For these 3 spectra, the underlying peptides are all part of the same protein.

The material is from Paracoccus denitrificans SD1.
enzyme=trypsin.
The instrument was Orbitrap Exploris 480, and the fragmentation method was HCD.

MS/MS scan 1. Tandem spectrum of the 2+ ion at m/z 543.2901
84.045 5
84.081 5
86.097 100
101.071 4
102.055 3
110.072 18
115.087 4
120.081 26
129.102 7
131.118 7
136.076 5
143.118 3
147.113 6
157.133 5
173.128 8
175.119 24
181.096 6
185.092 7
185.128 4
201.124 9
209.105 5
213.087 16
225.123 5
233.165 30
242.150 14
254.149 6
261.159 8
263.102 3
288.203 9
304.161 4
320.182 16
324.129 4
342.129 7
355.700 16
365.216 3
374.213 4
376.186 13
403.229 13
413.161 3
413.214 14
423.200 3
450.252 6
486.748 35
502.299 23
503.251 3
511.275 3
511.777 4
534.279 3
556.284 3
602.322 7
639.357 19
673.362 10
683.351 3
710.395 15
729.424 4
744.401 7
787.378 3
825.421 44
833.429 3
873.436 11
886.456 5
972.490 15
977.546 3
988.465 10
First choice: IFDAHVVER (0.99)
Assignments:
84.045 5 E-H2O immonium
84.081 5 ?
86.097 100 L/I immonium
101.071 4 ?
102.055 3 E immonium
110.072 18 H immonium
115.087 4 ?
120.081 26 F immonium
129.102 7 ?
131.118 7 ?
136.076 5 ?
143.118 3 ?
147.113 6 ?
157.133 5 ?
173.128 8 ?
175.119 24 y1+
181.096 6 ?
185.092 7 ?
185.128 4 ?
201.124 9 ?
209.105 5 int(AH)
213.087 16 ?
225.123 5 ?
233.165 30 a2+
242.150 14 ?
254.149 6 ?
261.159 8 b2+
263.102 3 int(FD)
288.203 9 ?
304.161 4 y2+
320.182 16 y5++
324.129 4 int(DAH)
342.129 7 ?
355.700 16 y6++
365.216 3 ?
374.213 4 ?
376.186 13 b3+
403.229 13 y3+
413.161 3 ?
413.214 14 y7++
423.200 3 int(DAHV)
450.252 6 ?
486.748 35 y8++
502.299 23 y4+
503.251 3 ?
511.275 3 ?
511.777 4 ?
534.279 3 ?
556.284 3 ?
602.322 7 ?
639.357 19 y5+
673.362 10 ?
683.351 3 b6+
710.395 15 y6+
729.424 4 ?
744.401 7 ?
787.378 3 ?
825.421 44 y7+
833.429 3 ?
873.436 11 ?
886.456 5 ?
972.490 15 y8+
977.546 3 ?
988.465 10 ?

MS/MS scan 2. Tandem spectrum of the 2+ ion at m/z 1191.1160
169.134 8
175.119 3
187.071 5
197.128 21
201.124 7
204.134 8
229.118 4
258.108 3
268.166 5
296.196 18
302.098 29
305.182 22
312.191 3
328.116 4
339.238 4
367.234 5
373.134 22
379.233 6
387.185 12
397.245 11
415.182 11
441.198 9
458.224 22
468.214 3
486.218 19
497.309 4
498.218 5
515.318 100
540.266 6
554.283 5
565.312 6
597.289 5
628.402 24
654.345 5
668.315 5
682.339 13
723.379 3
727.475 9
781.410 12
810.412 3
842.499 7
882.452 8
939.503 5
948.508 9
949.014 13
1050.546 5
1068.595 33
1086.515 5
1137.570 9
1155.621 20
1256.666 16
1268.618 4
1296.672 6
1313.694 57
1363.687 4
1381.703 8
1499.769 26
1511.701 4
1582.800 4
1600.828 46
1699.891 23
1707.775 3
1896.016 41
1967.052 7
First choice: GEDIAPVVTWGTSPEDVLPITGK (0.99)
Assignments:
169.134 8 int(PV-CO)
175.119 3 ?
187.071 5 b2+
197.128 21 int(PV)
201.124 7 int(VT)
204.134 8 y2+
229.118 4 int(DI)
258.108 3 ?
268.166 5 int(APV)
296.196 18 int(PVV)
302.098 29 b3+
305.182 22 y3+
312.191 3 int(PIT)
328.116 4 ?
339.238 4 ?
367.234 5 int(APVV)
373.134 22 ?
379.233 6 ?
387.185 12 a4+
397.245 11 int(PVVT)
415.182 11 b4+
441.198 9 int(PEDV)
458.224 22 a5+
468.214 3 b5-H2O+
486.218 19 b5+
497.309 4 y5-H2O+
498.218 5 ?
515.318 100 y5+
540.266 6 ?
554.283 5 int(PEDVL)
565.312 6 ?
597.289 5 ?
628.402 24 y6+
654.345 5 a7+
668.315 5 ?
682.339 13 b7+
723.379 3 ?
727.475 9 y7+
781.410 12 b8+
810.412 3 ?
842.499 7 y8+
882.452 8 b9+
939.503 5 y18-H2O++
948.508 9 y18++
949.014 13 y18++ M+1
1050.546 5 ?
1068.595 33 y10+
1086.515 5 ?
1137.570 9 ?
1155.621 20 y11+
1256.666 16 y12+
1268.618 4 ?
1296.672 6 y13-NH3+
1313.694 57 y13+
1363.687 4 ?
1381.703 8 ?
1499.769 26 y14+
1511.701 4 ?
1582.800 4 y15-H2O+
1600.828 46 y15+
1699.891 23 y16+
1707.775 3 ?
1896.016 41 y18+
1967.052 7 y19+

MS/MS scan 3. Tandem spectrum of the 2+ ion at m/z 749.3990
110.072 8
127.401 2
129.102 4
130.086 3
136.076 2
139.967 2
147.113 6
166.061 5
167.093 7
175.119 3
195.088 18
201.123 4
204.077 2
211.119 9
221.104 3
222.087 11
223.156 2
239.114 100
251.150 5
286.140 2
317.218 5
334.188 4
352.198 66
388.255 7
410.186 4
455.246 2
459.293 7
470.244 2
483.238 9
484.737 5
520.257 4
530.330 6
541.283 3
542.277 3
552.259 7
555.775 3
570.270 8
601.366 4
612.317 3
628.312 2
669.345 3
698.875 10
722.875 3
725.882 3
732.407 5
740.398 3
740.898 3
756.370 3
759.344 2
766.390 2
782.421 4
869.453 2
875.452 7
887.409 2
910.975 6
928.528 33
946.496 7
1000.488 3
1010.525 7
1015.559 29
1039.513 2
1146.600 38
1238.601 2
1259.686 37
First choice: THLMSPVMAAAAGIK (0.99)
Assignments:
110.072 8 H immonium
127.401 2 ?
129.102 4 y1-H2O+
130.086 3 y1-NH3+
136.076 2 ?
139.967 2 ?
147.113 6 y1+
166.061 5 ?
167.093 7 ?
175.119 3 ?
195.088 18 ?
201.123 4 ?
204.077 2 ?
211.119 9 a2+
221.104 3 b2-H2O+
222.087 11 ?
223.156 2 int(HL-CO)
239.114 100 b2+
251.150 5 int(HL)
286.140 2 ?
317.218 5 y3+
334.188 4 b3-H2O+
352.198 66 b3+
388.255 7 y4+
410.186 4 ?
455.246 2 a4+
459.293 7 y5+
470.244 2 int(PVMAA)
483.238 9 b4+
484.737 5 b9++
520.257 4 b10++
530.330 6 y6+
541.283 3 int(PVMAAA)
542.277 3 a5+
552.259 7 b5-H2O+
555.775 3 b11++
570.270 8 b5+
601.366 4 y7+
612.317 3 ?
628.312 2 ?
669.345 3 ?
698.875 10 y14++
722.875 3 ?
725.882 3 ?
732.407 5 y8+
740.398 3 prec-H2O++
740.898 3 prec-H2O++ M+1
756.370 3 ?
759.344 2 ?
766.390 2 b7+
782.421 4 ?
869.453 2 ?
875.452 7 ?
887.409 2 ?
910.975 6 ?
928.528 33 y10+
946.496 7 ?
1000.488 3 ?
1010.525 7 ?
1015.559 29 y11+
1039.513 2 b10+
1146.600 38 y12+
1238.601 2 b13+
1259.686 37 y13+

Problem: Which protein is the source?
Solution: 3-isopropylmalate dehydratase large subunit (leuC, A1B513).

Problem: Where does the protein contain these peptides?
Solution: IFDAHVVER (17-25), GEDIAPVVTWGTSPEDVLPITGK (290-312), THLMSPVMAAAAGIK (450-464).

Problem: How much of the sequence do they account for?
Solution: Residues covered: 47; residues in the protein: 478; coverage: 10%.